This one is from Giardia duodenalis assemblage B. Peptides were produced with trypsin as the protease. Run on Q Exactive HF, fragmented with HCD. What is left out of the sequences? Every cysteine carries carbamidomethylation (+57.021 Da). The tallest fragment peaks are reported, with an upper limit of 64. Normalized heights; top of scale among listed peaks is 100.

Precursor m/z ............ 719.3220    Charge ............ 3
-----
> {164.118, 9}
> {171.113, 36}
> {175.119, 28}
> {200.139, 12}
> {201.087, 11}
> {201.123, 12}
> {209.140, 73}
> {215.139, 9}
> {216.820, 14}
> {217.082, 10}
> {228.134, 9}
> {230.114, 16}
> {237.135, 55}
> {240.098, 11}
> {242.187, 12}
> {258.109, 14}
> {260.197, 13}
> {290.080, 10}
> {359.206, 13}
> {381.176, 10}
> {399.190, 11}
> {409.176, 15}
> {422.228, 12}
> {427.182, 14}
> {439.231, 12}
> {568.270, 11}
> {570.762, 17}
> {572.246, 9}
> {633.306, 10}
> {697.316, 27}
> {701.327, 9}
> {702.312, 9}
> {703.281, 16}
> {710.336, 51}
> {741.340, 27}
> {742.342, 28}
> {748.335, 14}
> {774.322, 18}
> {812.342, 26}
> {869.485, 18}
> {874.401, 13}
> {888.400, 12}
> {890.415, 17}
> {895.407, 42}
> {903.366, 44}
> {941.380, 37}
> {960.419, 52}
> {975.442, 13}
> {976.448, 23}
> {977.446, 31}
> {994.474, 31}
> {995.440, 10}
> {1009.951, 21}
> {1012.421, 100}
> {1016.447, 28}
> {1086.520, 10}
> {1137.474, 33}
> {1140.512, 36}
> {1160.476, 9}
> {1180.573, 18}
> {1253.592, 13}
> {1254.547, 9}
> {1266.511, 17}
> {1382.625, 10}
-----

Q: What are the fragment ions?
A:
1012.421	y8
209.140	a2
237.135	b2
960.419	y16^2
903.366	b8
941.380	y7
1140.512	y9
1016.447	b9
175.119	y1
697.316	y5
812.342	y6
1009.951	y17^2
774.322	b7
570.762	y9^2
703.281	b6
1253.592	y10
874.401	y14^2
242.187	LK internal
200.139	KA internal
439.231	y3
201.087	AE internal
568.270	y4
1382.625	y11
572.246	b5

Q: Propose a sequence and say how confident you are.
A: HVGDYMAELKAEDEETYR (confidence 0.99)

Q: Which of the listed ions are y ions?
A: y1, y3, y4, y5, y6, y7, y8, y9, y10, y11, y14, y16 and y17.

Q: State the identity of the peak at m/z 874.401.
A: m/z 874.401 = y14^2; the last 14 residues (YMAELKAEDEETYR), charge 2+.

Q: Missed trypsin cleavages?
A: Missed cleavage count: 1; located after K10.

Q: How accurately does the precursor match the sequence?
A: The m/z calculates to 719.3249, so the error is -4.0 ppm.